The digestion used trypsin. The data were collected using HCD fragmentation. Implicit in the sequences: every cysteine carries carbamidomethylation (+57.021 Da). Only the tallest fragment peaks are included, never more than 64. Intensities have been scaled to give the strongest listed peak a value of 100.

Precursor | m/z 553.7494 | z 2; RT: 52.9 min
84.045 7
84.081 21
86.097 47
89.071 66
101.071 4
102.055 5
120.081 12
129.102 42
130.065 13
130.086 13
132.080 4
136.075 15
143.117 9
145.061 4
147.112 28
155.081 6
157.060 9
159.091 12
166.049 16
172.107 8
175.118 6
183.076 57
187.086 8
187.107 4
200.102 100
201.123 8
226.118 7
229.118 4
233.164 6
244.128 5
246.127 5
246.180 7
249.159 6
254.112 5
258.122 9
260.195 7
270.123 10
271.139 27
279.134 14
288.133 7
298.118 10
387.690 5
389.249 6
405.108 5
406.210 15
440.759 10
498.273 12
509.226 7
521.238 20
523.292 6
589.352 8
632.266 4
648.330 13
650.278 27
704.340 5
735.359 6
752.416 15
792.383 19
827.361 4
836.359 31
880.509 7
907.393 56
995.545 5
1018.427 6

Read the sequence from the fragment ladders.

Neutral mass 1105.484 Da (precursor m/z 553.7494, 2+).

y ladder from the C-terminus, baseline water + proton = 19.018:
y1 147.112: +128.094 = K
y2 246.180: +99.068 = V
y3 406.210: +160.030 = C(+57.02)
y4 521.238: +115.028 = D
y5 650.278: +129.040 = E
y6 836.359: +186.081 = W
y7 907.393: +71.034 = A
The gap from the last y ion to the whole peptide (MH+) is 199.10, which corresponds to maybe A + Q; order not shown

With a proton (1.007) as the starting point, the b ladder from the N-terminus reads:
b2 200.102: +199.095 = maybe A + Q; order not shown
b3 271.139: +71.037 = A

These singly charged ions give only part of the sequence: (199.095 Da)AWEDCVK.

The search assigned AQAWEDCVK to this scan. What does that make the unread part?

AQ accounts for the 199.095 gap (calc. 199.096).
Peptide mass: 1105.486 Da (calculated).

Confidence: 99%
Ions assigned:
- 84.045: imm(E-18)
- 84.081: imm(K-17)
- 101.071: imm(Q)
- 102.055: imm(E)
- 129.102: y1-18
- 130.086: y1-17
- 147.112: y1
- 159.091: imm(W)
- 172.107: a2
- 183.076: b2-17
- 200.102: b2
- 246.180: y2
- 254.112: b3-17
- 258.122: int AW
- 271.139: b3
- 405.108: int EDC
- 406.210: y3
- 509.226: y8-18^2+
- 521.238: y4
- 632.266: y5-18
- 650.278: y5
- 836.359: y6
- 907.393: y7
- 1018.427: y8-17